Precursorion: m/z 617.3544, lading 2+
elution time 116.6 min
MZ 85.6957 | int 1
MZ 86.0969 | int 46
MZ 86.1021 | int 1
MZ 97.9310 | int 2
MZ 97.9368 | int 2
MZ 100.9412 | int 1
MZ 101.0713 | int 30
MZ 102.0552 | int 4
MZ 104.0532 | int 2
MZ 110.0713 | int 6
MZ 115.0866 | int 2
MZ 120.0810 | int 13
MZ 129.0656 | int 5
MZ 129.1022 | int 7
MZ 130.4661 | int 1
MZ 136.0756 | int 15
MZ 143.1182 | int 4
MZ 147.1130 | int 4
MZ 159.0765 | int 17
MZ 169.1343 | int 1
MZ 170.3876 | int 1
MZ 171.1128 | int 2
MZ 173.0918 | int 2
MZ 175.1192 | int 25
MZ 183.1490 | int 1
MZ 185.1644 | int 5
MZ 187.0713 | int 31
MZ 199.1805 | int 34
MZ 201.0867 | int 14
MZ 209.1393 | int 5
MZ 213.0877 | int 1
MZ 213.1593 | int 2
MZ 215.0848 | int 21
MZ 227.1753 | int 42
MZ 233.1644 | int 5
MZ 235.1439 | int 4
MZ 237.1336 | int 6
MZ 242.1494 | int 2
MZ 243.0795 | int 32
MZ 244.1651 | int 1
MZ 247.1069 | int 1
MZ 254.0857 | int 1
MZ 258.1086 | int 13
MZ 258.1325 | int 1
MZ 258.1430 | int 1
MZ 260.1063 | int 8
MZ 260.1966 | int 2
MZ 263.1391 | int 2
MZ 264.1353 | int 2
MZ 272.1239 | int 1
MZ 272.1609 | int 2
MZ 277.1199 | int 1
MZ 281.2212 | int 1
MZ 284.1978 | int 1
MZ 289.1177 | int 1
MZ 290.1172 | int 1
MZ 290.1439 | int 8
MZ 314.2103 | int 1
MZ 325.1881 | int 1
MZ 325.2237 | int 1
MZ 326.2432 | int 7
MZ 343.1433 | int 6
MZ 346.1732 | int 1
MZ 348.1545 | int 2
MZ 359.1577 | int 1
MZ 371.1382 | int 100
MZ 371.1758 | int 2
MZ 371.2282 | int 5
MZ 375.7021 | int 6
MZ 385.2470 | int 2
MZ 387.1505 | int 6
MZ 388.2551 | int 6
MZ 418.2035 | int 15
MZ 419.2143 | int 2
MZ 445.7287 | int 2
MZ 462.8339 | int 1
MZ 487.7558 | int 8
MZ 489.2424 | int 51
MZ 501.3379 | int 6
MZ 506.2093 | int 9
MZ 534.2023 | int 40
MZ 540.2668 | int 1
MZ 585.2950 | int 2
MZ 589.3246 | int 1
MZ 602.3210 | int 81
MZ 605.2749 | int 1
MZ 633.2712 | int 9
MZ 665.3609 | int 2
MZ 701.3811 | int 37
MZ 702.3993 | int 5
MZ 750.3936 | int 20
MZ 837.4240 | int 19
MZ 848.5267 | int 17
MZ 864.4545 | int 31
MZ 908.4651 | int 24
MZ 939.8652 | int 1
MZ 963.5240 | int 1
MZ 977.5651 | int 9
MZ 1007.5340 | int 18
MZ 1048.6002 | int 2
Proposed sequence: LLVASPLSMFR (firm, 99%)
Modifications: none | Monoisotopic mass: 1232.6951 Da | Mass error: -0.7 ppm | Bonds covered: 5 of 10 | Order not shown by the fragments: P6-F10
Matched peaks:
- 175.1192: y1
- 750.3936: y6
- 375.7021: y6^2+
- 837.4240: y7
- 419.2143: y7^2+
- 908.4651: y8
- 1007.5340: y9
- 227.1753: b2
- 326.2432: b3
- 445.7287: y8-H2O^2+
- 199.1805: a2
- 258.1430: int. VAS
- 284.1978: int. LVA
- 371.2282: int. LVAS
- 86.0969: immonium L/I
- 104.0532: immonium M
- 120.0810: immonium F
Probably co-isolated: DAAEFVTIQLK, charge 2, m/z 617.84; its peaks: y1 147.1130, b2 187.0713, b3 258.1086, y2 260.1966, b4 387.1505, y3 388.2551, y4 501.3379, y7 848.5267, y8 977.5651, y9 1048.6002

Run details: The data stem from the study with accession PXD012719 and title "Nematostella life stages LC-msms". In terms of species, the sample is from Nematostella vectensis. The peptides result from digestion with trypsin. Mass spectrometer Q Exactive, fragmentation HCD.